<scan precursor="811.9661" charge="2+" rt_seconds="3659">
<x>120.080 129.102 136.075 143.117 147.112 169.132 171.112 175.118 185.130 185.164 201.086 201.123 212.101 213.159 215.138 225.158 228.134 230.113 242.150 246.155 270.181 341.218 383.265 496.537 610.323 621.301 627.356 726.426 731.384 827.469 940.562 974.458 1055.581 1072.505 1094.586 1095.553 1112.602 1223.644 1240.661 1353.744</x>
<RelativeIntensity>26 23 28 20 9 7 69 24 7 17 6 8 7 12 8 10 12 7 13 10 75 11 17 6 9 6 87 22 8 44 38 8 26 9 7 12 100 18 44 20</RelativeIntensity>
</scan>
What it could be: {"AVVLQGDLTVPANVAR": "99%"}
Modifications: none; Molecular formula: C71H123N21O22; Calculated mass: 1621.9152 Da; Precursor mass error: +1.5 ppm; Share of listed intensity explained: 78%; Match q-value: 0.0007; Precursor neutral mass: 1621.918 Da
Fragment ions: y1 (175.118), y2 (246.155), y6 (627.356), y7 (726.426), y8 (827.469), y9 (940.562), y10 (1055.581), y11 (1112.602), y12 (1240.661), y13 (1353.744), b2 (171.112), b3 (270.181), b4 (383.265), y6-NH3 (610.323), y11-H2O (1094.586), y12-NH3 (1223.644), a2 (143.117), internal VL-CO (185.164), internal TV (201.123), internal VL (213.159), internal LT (215.138), internal LQ (242.150), internal VLQ (341.218)

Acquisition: The sample: material: tomb wall material. Peptides were produced with trypsin as the protease. Spectra were acquired on Orbitrap Exploris 480.